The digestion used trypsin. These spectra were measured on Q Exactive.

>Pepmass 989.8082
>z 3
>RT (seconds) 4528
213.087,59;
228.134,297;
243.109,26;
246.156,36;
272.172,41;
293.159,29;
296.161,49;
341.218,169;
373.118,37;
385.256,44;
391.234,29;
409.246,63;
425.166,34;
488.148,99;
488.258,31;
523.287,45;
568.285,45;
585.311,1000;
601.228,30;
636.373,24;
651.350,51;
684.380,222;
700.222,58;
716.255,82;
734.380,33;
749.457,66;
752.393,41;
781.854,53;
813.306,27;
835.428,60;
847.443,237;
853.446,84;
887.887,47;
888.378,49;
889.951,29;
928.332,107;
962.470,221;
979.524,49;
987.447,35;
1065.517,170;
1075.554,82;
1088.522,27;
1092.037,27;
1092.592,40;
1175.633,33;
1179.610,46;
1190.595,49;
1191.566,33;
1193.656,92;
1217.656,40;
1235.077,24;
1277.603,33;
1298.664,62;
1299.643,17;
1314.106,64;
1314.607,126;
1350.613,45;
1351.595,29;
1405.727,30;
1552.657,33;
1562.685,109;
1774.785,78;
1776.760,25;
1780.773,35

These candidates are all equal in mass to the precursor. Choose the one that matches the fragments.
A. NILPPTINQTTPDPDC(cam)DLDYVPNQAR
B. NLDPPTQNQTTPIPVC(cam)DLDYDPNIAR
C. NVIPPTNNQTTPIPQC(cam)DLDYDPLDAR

A

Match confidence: high
What each peak is:
213.087 → int PD
228.134 → b2
243.109 → int NQ
246.156 → y2
293.159 → y5++
296.161 → int PPT
341.218 → b3
373.118 → int PDC(cam)
409.246 → int LPPT
425.166 → int PDPD
488.148 → int DPDC(cam)
488.258 → y4
523.287 → int PPTIN
568.285 → y5-NH3
585.311 → y5
601.228 → int PDC(cam)DL
636.373 → b6
651.350 → int PPTINQ
684.380 → y6
700.222 → int PDPDC(cam)D
716.255 → int PDC(cam)DLD
749.457 → b7
781.854 → y13++
847.443 → y7
887.887 → y15++
962.470 → y8
1075.554 → y9
1175.633 → b11-H2O
1193.656 → b11
1314.106 → y23++
1314.607 → y23++ isotope
1350.613 → y11
1405.727 → b13
1562.685 → y13
1774.785 → y15